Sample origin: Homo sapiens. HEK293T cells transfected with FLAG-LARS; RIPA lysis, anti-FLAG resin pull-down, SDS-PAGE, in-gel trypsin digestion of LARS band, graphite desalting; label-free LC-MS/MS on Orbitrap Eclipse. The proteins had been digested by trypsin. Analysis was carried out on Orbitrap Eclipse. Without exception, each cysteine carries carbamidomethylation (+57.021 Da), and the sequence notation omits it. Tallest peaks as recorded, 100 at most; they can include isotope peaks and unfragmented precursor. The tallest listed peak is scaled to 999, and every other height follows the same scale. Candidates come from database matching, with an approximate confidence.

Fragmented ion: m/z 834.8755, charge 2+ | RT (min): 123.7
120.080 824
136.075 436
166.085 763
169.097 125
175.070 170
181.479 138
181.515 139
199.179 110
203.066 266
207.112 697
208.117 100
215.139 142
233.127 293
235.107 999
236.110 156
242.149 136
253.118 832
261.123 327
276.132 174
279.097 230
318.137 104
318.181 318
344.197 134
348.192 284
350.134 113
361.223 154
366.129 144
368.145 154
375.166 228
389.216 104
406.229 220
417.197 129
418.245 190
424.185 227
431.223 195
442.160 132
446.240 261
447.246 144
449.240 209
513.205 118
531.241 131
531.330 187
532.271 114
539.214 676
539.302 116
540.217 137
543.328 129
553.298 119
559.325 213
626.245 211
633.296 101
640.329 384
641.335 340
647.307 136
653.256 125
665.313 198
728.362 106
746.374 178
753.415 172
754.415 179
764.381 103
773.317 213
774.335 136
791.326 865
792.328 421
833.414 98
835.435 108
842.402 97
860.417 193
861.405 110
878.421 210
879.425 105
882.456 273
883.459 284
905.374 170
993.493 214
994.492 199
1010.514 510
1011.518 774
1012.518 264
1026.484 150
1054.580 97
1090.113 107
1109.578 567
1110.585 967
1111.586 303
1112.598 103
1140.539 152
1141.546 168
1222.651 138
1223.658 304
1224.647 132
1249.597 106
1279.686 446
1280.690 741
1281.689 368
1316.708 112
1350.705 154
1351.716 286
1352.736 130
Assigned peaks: y1 +F 166.085, y2 +S 253.118, y3 +D 368.145, y6 +PYY 791.326, y7 +N 905.374, b2 +SF 235.107, b3 +I 348.192, b4 +T 449.240, b6 +TD 665.313, b7 +V 764.381, b8 +N 878.421, y3-H2O 350.134, y4-H2O 513.205, y6-H2O 773.317, b4-H2O 431.223, b5-H2O 532.271, b6-H2O 647.307, b7-H2O 746.374, b8-H2O 860.417, b8-NH3 861.405, a2 207.112, internal-YDS 366.129, internal-NPY 375.166, internal-TTDV 417.197, internal-PYY 424.185, internal-YYD 442.160, internal-PYYD 539.214, internal-PYYDS 626.245, imm F 120.080, imm Y 136.075, a2 isotope 208.117, b2 isotope 236.110, internal-PYYD isotope 540.217, y6 isotope 792.328, b8 isotope 879.425
Proposed peptide: SFITTDVNPYYDSF [0.99]
Modifications: none; Chemical formula: C78H105N15O26; Calculated monoisotopic mass: 1667.7355 Da; Error: +0.6 ppm; Backbone bonds with an ion: 9 of 13; Neutral mass: 1667.736 Da; Termini: one end was not made by the enzyme